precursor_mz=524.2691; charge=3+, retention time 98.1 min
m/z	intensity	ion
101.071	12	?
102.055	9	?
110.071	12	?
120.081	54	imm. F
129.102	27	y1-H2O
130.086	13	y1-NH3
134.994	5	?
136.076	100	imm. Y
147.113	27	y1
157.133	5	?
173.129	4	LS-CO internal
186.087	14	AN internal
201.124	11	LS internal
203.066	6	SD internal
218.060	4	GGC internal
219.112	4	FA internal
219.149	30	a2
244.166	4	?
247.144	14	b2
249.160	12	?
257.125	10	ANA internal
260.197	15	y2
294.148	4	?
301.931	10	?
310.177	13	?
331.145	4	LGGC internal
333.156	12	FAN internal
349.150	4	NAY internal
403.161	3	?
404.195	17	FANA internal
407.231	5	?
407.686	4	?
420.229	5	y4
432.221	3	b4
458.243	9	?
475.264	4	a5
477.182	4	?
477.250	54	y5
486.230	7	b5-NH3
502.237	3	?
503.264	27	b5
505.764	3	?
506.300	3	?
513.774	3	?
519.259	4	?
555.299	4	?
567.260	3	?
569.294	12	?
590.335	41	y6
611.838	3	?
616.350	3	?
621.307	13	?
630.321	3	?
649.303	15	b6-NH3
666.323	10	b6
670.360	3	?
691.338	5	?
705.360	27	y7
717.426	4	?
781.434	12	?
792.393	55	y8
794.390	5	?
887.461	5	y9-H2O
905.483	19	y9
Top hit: VFANAYLSDLGGCIK, 99%
PTMs: none; Molecular formula: C71H111N17O21S; Monoisotopic mass: 1569.7861 Da; Bond coverage: 11 of 14; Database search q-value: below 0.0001; Species: Mus musculus; Neutral mass: 1569.785 Da; Residues the ladder does not order: V1-F2, A3-N4, G12-C13

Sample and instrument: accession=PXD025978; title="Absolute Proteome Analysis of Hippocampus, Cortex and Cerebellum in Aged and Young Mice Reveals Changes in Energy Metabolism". Source organism: Mus musculus. The sample: strain: C57BL/10J; extract: SDS lysate, MED FASP LysC and trypsin digest. Peptides were produced with trypsin as the protease. MS instrument: Q Exactive HF | fragmentation: HCD.